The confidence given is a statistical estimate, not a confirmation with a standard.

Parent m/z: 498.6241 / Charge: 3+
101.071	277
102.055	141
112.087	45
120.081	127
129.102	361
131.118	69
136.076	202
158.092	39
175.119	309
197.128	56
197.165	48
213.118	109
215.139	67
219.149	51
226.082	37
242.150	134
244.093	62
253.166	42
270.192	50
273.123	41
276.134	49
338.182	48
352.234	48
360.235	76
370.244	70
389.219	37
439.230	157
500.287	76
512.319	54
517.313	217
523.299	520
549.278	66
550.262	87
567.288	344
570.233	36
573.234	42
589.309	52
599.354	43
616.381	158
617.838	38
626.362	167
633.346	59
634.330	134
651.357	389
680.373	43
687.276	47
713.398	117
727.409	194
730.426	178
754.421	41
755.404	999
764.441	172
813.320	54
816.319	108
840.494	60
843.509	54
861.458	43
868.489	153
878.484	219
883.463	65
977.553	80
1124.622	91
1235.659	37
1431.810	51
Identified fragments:
- 101.071: imm(Q)
- 112.087: imm(R-NH3)
- 120.081: imm(F)
- 136.076: imm(Y)
- 158.092: y1-NH3
- 175.119: y1
- 242.150: LQ internal
- 276.134: QF internal
- 352.234: b3-H2O
- 360.235: y2
- 370.244: b3
- 389.219: LQF internal
- 500.287: b4-NH3
- 517.313: b4
- 523.299: y3
- 599.354: b5-NH3
- 616.381: b5
- 633.346: y4-H2O
- 634.330: y4-NH3
- 651.357: y4
- 713.398: b6-NH3
- 730.426: b6
- 764.441: y5
- 843.509: b7
- 861.458: y6-NH3
- 878.484: y6
- 977.553: y7
- 1124.622: y8
- 1235.659: y9-NH3
Leading candidate: KLQFVNLQYK[+57.0215]R (90%)
Elemental formula: C69H112N20O17 | Theoretical neutral mass: 1492.8514 Da | Error: -0.6 ppm | Backbone bonds with an ion: 8 of 10 | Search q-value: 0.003 | Order not shown by the fragments: K1-Q3

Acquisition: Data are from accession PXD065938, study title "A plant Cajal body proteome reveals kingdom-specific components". The sample comes from Nicotiana benthamiana. Proteolysis was carried out with trypsin. Note that fragments of known charge are reported as if singly charged.